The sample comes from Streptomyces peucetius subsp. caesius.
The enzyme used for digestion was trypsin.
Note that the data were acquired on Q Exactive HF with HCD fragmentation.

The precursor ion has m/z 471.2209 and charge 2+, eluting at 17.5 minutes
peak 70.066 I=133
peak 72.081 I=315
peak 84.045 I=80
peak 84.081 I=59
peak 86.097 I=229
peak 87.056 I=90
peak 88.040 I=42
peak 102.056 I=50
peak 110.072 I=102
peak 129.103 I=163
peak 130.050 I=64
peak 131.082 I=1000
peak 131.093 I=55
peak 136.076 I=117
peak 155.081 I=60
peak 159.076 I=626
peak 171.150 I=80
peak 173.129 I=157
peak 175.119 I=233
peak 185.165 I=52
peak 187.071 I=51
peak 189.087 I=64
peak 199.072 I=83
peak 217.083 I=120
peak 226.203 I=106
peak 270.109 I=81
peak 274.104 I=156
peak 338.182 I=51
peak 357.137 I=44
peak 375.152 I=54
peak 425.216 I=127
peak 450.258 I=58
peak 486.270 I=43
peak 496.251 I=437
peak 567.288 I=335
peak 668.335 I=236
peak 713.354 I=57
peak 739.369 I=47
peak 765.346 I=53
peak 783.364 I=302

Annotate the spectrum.
175.119 y1
338.182 y2
425.216 y3
496.251 y4
567.288 y5
668.335 y6
783.364 y7
159.076 b2
274.104 b3
375.152 b4
765.346 y7-H2O
357.137 b4-H2O
131.082 a2
187.071 int(AD)
189.087 int(DT-CO)
199.072 int(DT-H2O)
217.083 int(DT)
88.040 imm. D
136.076 imm. Y

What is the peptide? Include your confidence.
SADTAASYR 99%

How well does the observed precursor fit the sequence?
The calculated m/z equals 471.2198; accordingly, the error equals +2.4 ppm.

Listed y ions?
y1, y2, y3, y4, y5, y6 and y7.

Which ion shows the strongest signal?
That's a2 at m/z 131.082, in other words the first 2 residues (SA), charge 1+, minus CO.

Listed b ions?
b2, b3 and b4.